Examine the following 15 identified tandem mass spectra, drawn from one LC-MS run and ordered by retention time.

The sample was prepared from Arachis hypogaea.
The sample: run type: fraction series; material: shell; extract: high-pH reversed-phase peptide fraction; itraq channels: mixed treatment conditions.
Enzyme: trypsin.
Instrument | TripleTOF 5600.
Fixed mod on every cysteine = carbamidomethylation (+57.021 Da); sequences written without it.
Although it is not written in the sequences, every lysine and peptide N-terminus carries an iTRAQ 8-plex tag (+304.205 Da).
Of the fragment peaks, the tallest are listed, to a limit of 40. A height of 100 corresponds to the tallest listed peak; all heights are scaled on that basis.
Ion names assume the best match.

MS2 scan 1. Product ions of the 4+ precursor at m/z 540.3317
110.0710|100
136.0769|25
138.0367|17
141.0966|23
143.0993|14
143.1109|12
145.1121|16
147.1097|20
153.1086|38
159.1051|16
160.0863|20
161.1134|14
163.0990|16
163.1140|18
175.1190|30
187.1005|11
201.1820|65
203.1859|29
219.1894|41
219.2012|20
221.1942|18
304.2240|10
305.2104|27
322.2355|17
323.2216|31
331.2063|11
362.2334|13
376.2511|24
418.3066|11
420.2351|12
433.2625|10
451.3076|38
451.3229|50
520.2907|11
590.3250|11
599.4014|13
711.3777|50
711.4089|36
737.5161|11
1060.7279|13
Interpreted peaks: 110.0710 (Imm-H); 175.1190 (y1); 305.2104 (whole tag); 331.2063 (y3); 599.4014 (b5^2); 711.3777 (y7); 711.4089 (y13^2); 737.5161 (b1); 1060.7279 (b4)
Best match: KIPIHHIPGPEGVR (90%)
Backbone bonds with an ion: 6 of 13
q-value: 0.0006
Protein: NAD-dependent epimerase/dehydratase domain-containing protein (Ahy_A06g027525, A0A445CNY6)
Taxon: Arachis hypogaea
Measured neutral mass: 2157.298 Da
Stretches of unproven order: I2-I4, H6-I7, P8-E11, G12-V13

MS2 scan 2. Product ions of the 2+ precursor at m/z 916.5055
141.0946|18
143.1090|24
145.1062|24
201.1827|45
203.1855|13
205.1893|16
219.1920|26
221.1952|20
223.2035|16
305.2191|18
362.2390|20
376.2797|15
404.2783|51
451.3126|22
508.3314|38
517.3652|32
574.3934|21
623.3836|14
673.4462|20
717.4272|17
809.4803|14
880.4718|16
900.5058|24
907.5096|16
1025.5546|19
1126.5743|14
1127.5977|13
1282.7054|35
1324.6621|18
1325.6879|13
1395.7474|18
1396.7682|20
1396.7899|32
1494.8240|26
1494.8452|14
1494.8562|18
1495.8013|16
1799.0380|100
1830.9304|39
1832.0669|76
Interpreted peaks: 362.2390 (b1); 451.3126 (y1); 508.3314 (y2); 717.4272 (b5); 880.4718 (b6); 907.5096 (precursor-H2O^2); 1324.6621 (b10)
Best match: GLQGGYISEDGK (90%)
Backbone bonds with an ion: 5 of 11
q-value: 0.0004
Protein: MICOS complex subunit MIC60 (Ahy_B03g063449, A0A444ZX73)
Taxon: Arachis hypogaea
Measured neutral mass: 1830.996 Da
Stretches of unproven order: L2-G5, I7-D10

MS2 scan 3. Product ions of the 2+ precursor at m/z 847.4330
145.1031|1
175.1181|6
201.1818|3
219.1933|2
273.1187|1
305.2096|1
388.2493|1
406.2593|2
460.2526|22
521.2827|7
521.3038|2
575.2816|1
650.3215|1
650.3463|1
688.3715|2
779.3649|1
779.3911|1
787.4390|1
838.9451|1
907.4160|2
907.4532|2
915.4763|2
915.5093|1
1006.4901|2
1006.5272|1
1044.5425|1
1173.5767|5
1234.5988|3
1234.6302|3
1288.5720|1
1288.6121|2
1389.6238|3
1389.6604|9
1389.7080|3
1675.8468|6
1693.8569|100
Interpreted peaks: 175.1181 (y1); 273.1187 (y2-NH3); 305.2096 (whole tag); 406.2593 (b1); 460.2526 (y4); 521.2827 (b2); 575.2816 (y5); 650.3215 (b3); 688.3715 (y6); 779.3649 (b4); 787.4390 (y7); 907.4160 (b5); 915.4763 (y8); 1006.4901 (b6); 1044.5425 (y9); 1173.5767 (y10); 1234.5988 (b8); 1288.6121 (y11); 1693.8569 (precursor)
Best match: TDEEQVIDGLDR (99%)
Backbone bonds with an ion: 9 of 11
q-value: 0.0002
Protein: peptidylprolyl isomerase (Ahy_A04g019835, A0A445DGU8)
Taxon: Arachis hypogaea
Measured neutral mass: 1692.851 Da
Stretches of unproven order: G9-D11

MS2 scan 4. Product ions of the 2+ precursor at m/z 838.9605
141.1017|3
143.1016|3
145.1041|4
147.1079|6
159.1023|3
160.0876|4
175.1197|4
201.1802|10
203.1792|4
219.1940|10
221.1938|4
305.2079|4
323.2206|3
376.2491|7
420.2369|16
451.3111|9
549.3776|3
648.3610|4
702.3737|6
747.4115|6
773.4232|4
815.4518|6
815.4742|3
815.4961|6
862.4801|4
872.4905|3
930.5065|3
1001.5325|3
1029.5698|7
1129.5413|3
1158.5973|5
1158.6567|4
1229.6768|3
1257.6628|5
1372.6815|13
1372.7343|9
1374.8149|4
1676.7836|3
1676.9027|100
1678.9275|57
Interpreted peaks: 175.1197 (y1); 420.2369 (b1); 648.3610 (b3); 747.4115 (b4); 815.4742 (y7); 930.5065 (y8); 1029.5698 (y9); 1158.5973 (y10); 1257.6628 (y11); 1676.9027 (precursor)
Best match: DVEVDLSNQVVR (90%)
Backbone bonds with an ion: 6 of 11
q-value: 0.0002
Measured neutral mass: 1675.906 Da
Stretches of unproven order: L6-V11

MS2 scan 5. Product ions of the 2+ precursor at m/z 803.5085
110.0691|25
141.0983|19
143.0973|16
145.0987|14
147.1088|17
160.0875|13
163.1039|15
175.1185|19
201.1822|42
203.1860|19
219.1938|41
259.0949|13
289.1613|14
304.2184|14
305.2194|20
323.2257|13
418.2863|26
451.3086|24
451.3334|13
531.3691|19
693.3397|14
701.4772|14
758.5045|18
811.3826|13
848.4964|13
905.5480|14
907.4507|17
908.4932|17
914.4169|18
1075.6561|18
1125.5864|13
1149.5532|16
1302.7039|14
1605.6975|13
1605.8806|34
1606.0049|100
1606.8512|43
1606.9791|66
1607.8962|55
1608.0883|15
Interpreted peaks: 701.4772 (b4); 758.5045 (b5); 905.5480 (y7); 1075.6561 (y9); 1606.0049 (precursor)
Best match: LIAVGVGGPSK (90%)
Backbone bonds with an ion: 3 of 10
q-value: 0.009
Measured neutral mass: 1605.002 Da
Stretches of unproven order: L1-I2, A3-V4, V6-K11

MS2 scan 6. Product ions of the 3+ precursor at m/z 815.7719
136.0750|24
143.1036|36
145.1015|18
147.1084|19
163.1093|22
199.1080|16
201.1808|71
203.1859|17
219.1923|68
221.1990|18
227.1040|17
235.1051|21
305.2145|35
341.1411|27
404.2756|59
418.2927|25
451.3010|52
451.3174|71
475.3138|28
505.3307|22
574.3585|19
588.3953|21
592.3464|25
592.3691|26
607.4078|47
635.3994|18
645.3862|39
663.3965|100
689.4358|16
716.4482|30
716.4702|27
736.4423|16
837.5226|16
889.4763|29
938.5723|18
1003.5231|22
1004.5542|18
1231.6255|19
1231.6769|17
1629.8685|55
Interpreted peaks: 341.1411 (internal PEN); 404.2756 (b1); 451.3174 (y1); 505.3307 (b2); 574.3585 (b3-H2O); 592.3691 (b3); 607.4078 (y3); 635.3994 (a4); 645.3862 (b4-H2O); 663.3965 (b4); 736.4423 (y4); 889.4763 (b6); 1003.5231 (b7); 1231.6255 (b9)
Best match: VTSAPENIDFETTEGVK (99%)
Backbone bonds with an ion: 10 of 16
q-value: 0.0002
Protein: RNA helicase (Ahy_A03g010384, A0A445DMJ3)
Taxon: Arachis hypogaea
Measured neutral mass: 2444.294 Da
Stretches of unproven order: P5-E6, I8-D9, F10-T13, G15-V16

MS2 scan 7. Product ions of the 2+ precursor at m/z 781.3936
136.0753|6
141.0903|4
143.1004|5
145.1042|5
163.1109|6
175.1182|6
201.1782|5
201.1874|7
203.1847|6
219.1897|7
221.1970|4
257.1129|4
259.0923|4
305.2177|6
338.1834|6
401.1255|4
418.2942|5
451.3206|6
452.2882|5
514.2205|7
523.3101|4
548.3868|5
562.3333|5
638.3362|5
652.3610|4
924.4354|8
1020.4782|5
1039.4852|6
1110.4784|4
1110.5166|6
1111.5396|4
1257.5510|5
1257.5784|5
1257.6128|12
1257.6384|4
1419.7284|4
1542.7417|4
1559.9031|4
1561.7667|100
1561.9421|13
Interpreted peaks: 136.0753 (Imm-Y); 175.1182 (y1); 338.1834 (y2); 452.2882 (b1); 523.3101 (b2); 638.3362 (b3); 924.4354 (y7); 1039.4852 (y8); 1110.5166 (y9)
Best match: FADLTNEEYR (99%)
Backbone bonds with an ion: 5 of 9
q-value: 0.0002
Measured neutral mass: 1560.773 Da
Stretches of unproven order: L4-E8

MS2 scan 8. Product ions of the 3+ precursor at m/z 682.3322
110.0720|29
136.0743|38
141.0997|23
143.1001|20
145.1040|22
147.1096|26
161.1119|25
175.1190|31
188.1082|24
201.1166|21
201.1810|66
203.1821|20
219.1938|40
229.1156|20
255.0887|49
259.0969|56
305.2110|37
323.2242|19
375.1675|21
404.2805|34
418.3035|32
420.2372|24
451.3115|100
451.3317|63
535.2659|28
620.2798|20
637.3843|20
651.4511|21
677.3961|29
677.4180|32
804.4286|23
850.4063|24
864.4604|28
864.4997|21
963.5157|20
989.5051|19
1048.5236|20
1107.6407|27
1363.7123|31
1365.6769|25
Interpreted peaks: 175.1190 (y1); 305.2110 (whole tag); 420.2372 (b1); 535.2659 (b2); 804.4286 (y7); 850.4063 (b5); 1048.5236 (y9)
Best match: DDLDSFPM[Oxidation]AIQESTR (90%)
Backbone bonds with an ion: 6 of 14
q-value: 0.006
Measured neutral mass: 2043.975 Da
Stretches of unproven order: L3-S5, P7-M8, A9-T14

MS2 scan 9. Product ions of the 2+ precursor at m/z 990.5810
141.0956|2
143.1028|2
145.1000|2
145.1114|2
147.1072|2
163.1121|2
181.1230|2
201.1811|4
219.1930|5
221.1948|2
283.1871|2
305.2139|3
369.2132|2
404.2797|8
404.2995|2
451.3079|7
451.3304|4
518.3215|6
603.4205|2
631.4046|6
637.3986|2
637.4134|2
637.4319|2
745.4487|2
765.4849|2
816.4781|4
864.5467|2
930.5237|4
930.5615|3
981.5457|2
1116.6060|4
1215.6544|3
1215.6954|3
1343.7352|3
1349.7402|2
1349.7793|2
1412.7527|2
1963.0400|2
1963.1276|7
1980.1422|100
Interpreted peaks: 305.2139 (whole tag); 404.2797 (b1); 518.3215 (b2); 603.4205 (a3); 631.4046 (b3); 637.4134 (y3); 745.4487 (b4); 765.4849 (y4); 816.4781 (b5); 864.5467 (y5); 930.5237 (b6); 1116.6060 (b7); 1343.7352 (b9); 1349.7402 (y9); 1412.7527 (b10-H2O); 1980.1422 (precursor)
Best match: VNINANWVQSVK (99%)
Backbone bonds with an ion: 9 of 11
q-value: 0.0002
Measured neutral mass: 1979.147 Da
Stretches of unproven order: S10-K12

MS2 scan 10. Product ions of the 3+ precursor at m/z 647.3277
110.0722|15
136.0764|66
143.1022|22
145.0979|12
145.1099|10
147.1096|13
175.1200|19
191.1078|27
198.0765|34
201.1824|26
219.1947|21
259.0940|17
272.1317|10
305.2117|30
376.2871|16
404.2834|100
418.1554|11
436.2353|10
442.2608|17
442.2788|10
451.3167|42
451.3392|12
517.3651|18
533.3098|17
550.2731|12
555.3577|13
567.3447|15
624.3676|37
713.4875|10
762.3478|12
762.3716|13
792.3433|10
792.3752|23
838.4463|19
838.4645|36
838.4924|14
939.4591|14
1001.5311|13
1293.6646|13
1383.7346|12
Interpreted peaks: 136.0764 (Imm-Y); 175.1200 (y1); 272.1317 (y2-NH3); 305.2117 (whole tag); 376.2871 (a1); 404.2834 (b1); 436.2353 (y3); 550.2731 (y4); 567.3447 (b2); 624.3676 (b3); 792.3752 (y6); 838.4645 (b5); 939.4591 (y7); 1001.5311 (b6)
Best match: VYGVDYFNQNFNR (99%)
Backbone bonds with an ion: 9 of 12
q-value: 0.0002
Measured neutral mass: 1938.961 Da
Stretches of unproven order: V4-D5, N8-Q9, F11-N12

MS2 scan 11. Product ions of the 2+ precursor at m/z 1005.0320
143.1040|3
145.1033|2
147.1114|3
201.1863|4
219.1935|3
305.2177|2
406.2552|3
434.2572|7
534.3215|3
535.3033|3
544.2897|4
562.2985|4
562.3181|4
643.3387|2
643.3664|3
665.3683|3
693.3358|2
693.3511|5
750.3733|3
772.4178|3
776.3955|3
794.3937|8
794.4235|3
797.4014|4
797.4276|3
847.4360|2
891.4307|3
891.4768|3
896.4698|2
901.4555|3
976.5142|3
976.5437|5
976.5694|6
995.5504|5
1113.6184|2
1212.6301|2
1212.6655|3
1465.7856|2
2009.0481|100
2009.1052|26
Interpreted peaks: 406.2552 (b1); 535.3033 (b2); 544.2897 (y5); 797.4014 (b4); 896.4698 (b5); 995.5504 (b6); 1212.6655 (y11); 1465.7856 (b10); 2009.0481 (precursor)
Best match: TEFDVVIEEVPSNAR (90%)
Backbone bonds with an ion: 6 of 14
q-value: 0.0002
Measured neutral mass: 2008.049 Da
Stretches of unproven order: F3-D4, I7-V10, P11-R15

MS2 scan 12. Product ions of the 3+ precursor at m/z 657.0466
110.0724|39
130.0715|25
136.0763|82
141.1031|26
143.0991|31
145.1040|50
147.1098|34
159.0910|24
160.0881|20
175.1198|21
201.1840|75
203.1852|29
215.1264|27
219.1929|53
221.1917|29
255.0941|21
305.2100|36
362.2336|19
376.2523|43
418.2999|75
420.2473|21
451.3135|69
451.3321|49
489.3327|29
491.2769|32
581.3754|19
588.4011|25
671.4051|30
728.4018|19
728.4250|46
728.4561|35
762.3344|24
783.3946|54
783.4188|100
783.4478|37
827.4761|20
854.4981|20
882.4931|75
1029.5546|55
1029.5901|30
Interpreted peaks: 136.0763 (Imm-Y); 418.2999 (b1); 451.3135 (y1); 671.4051 (y3); 728.4250 (y4); 783.4188 (b4); 854.4981 (a5); 882.4931 (b5); 1029.5546 (b6)
Best match: LYSDVFIVGGYK (99%)
Backbone bonds with an ion: 7 of 11
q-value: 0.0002
Measured neutral mass: 1968.118 Da
Stretches of unproven order: Y2-D4, I7-V8, G10-Y11

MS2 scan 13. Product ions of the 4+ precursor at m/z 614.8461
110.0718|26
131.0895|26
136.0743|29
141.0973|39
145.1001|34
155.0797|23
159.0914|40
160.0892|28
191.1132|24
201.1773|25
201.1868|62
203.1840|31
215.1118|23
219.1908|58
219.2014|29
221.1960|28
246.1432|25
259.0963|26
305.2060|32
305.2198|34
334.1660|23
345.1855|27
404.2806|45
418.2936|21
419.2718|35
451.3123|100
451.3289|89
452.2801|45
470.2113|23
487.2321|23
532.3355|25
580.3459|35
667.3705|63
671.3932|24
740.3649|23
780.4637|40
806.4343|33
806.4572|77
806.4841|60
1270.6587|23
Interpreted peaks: 451.3123 (y1); 452.2801 (b1); 487.2321 (internal PGAFN); 580.3459 (b2); 667.3705 (b3); 780.4637 (b4); 806.4572 (y4)
Best match: FQSLPGAFNASLIPEEK (90%)
Backbone bonds with an ion: 6 of 16
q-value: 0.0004
Protein: 1,3-beta-glucan synthase (Ahy_A04g017064, A0A445D9U5)
Taxon: Arachis hypogaea
Measured neutral mass: 2455.355 Da
Stretches of unproven order: P5-I13, P14-E16

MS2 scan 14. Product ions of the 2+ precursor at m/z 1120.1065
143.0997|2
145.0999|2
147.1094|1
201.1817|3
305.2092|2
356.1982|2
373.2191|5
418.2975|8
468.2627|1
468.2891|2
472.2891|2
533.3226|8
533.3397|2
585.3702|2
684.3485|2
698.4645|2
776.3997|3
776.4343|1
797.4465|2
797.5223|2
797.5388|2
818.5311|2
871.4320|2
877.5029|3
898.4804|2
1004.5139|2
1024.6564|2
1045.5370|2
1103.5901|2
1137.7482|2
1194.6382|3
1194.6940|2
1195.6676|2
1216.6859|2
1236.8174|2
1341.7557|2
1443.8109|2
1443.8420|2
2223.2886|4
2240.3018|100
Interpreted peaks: 305.2092 (whole tag); 684.3485 (b3); 797.4465 (b4); 871.4320 (y8); 898.4804 (b5); 1045.5370 (b6); 1194.6382 (y11)
Best match: YSEITFPILSPNPATER (90%)
Backbone bonds with an ion: 5 of 16
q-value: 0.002
Measured neutral mass: 2238.198 Da
Stretches of unproven order: Y1-E3, P7-L9, S10-R17

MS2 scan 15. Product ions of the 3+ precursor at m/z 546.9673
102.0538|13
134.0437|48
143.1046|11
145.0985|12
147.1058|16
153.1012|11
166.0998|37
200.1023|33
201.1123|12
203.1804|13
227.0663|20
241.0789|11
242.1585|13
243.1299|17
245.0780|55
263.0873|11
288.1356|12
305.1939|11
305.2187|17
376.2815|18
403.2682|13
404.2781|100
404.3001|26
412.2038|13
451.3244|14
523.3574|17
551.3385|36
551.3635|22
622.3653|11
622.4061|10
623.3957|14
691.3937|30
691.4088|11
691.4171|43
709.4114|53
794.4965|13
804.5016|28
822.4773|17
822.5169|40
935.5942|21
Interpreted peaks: 102.0538 (Imm-E); 134.0437 (y1); 200.1023 (internal AQ); 243.1299 (internal LE); 245.0780 (y2-H2O); 263.0873 (y2); 376.2815 (a1); 404.2781 (b1); 523.3574 (a2); 551.3385 (b2); 691.4088 (b4-H2O); 709.4114 (b4); 794.4965 (a5); 804.5016 (b5-H2O); 822.5169 (b5); 935.5942 (b6)
Best match: VFASIIAQLEED (99%)
Backbone bonds with an ion: 7 of 11
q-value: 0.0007
Protein: Acetylornithine deacetylase (Ahy_B05g079769, A0A444ZAW8)
Taxon: Arachis hypogaea
Measured neutral mass: 1637.880 Da
Stretches of unproven order: A3-S4, A7-E10